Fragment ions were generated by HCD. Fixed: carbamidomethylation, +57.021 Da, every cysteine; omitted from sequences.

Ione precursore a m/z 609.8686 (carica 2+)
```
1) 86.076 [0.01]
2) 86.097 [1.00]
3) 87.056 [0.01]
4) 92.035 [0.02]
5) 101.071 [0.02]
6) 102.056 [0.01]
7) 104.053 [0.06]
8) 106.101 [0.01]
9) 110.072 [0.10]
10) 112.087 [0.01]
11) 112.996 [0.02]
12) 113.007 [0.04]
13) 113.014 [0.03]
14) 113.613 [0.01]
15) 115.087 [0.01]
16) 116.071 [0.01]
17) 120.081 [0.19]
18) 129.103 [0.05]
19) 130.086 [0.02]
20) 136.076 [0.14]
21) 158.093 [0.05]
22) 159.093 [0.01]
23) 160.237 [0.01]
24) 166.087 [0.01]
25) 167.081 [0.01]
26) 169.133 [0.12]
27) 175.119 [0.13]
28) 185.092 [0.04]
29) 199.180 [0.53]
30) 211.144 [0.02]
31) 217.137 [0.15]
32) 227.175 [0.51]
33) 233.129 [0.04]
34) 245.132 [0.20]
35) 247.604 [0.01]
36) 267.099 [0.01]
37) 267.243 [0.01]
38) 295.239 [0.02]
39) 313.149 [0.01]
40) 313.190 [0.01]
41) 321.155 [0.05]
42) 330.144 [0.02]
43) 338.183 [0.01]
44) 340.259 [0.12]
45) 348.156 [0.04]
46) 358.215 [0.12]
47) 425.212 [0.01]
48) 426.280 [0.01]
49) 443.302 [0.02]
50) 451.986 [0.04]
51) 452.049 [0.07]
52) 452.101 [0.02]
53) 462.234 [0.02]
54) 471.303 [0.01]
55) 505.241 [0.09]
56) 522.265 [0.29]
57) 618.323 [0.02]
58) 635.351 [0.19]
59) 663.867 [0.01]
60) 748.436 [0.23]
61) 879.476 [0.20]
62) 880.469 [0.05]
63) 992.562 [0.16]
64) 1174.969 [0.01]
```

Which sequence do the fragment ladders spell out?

Converting the precursor at m/z 609.8686 (2+) to neutral mass gives 1217.723 Da.

y ions: C-terminus first, starting mass water plus a proton (19.018):
y1 175.119: +156.101 = R
y2 338.183: +163.064 = Y
y3 425.212: +87.029 = S
y4 522.265: +97.053 = P
y5 635.351: +113.086 = L/I
y6 748.436: +113.085 = L/I
y7 879.476: +131.040 = M
y8 992.562: +113.086 = L/I
Beyond the last y ion, up to the whole peptide (MH+): 226.17 = maybe L/I + L/I

b series from the N-terminal end, starting value H+ (1.007):
b2 227.175: +226.168 = maybe L/I + L/I
b3 340.259: +113.084 = L/I
b4 471.303: +131.044 = M

Partial sequence: [226.168]LMLLPSYR. Any L could be I.

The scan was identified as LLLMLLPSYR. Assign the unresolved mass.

226.168 Da is LL, whose residues add up to 226.168.
Its calculated mass is 1217.721 Da, and the precursor gives 1217.723.

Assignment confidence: firm
Annotated peaks: 86.097: immonium L/I, 199.180: a2+, 227.175: b2+, 522.265: y4+, 748.436: y6+, 245.132: int LM, 879.476: y7+, 635.351: y5+, 992.562: y8+, 217.137: int LM-CO, 136.076: immonium Y, 175.119: y1+, 358.215: int LLM, 340.259: b3+, 505.241: y4-NH3+, 104.053: immonium M, 158.093: y1-NH3+, 321.155: y2-NH3+, 185.092: int PS, 348.156: int PSY, 330.144: int PSY-H2O, 211.144: int LP, 618.323: y5-NH3+, 443.302: a4+, 471.303: b4+, 338.183: y2+, 425.212: y3+, 167.081: int PS-H2O, 112.087: immonium R-NH3